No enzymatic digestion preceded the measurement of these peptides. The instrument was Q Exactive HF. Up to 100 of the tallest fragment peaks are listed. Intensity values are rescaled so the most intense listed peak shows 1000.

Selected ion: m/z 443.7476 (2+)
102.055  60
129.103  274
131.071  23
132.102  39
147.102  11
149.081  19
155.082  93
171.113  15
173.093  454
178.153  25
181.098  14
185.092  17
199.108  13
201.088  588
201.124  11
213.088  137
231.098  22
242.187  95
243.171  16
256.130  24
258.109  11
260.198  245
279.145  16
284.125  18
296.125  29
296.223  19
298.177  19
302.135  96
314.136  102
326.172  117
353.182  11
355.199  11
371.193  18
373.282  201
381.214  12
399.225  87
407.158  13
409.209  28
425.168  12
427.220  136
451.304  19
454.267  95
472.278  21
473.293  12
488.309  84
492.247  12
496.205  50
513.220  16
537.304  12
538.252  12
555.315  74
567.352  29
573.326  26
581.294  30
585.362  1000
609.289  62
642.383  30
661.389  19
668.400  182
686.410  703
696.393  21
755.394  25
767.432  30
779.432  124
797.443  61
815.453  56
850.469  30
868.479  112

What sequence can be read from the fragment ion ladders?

The neutral mass is 885.481 Da for the 2+ precursor at m/z 443.7476.

From the C-terminus, the y series, with water plus one proton (19.018) as its origin:
y1 132.102: +113.084 = L/I
y2 260.198: +128.096 = K
y3 373.282: +113.084 = L/I
y4 488.309: +115.027 = D
y5 585.362: +97.053 = P
y6 686.410: +101.048 = T
y7 815.453: +129.043 = E
Last y ion to MH+: 71.03 = A

b ions read from the N-terminal end; the starting point is a proton (1.007):
b2 201.088: +200.081 = a gap that fits A + E, or C + P (order open)
b3 302.135: +101.047 = T
b 755.394: +453.259 = a gap, left open
MH+ less water exceeds the last b ion by 113.08, corresponding to L/I

This spectrum was matched to AETPDIKL, which has a computed mass of 885.481 Da. These steps cannot tell L from I.

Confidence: very high
Explained peaks: 102.06 -> immonium E, 132.10 -> y(1), 171.11 -> internal TP-CO, 173.09 -> a(2), 181.10 -> internal TP-H2O, 185.09 -> internal PD-CO, 199.11 -> internal TP, 201.09 -> b(2), 213.09 -> internal PD, 231.10 -> internal ET, 242.19 -> y(2)-H2O, 243.17 -> y(2)-NH3, 260.20 -> y(2), 284.13 -> b(3)-H2O, 296.13 -> internal TPD-H2O, 302.14 -> b(3), 314.14 -> internal TPD, 326.17 -> internal PDI, 373.28 -> y(3), 399.23 -> y(7)-H2O++, 427.22 -> internal TPDI, 454.27 -> internal PDIK, 488.31 -> y(4), 496.21 -> b(5)-H2O, 567.35 -> y(5)-H2O, 585.36 -> y(5), 609.29 -> b(6)-H2O, 668.40 -> y(6)-H2O, 686.41 -> y(6), 755.39 -> b(7), 797.44 -> y(7)-H2O, 815.45 -> y(7)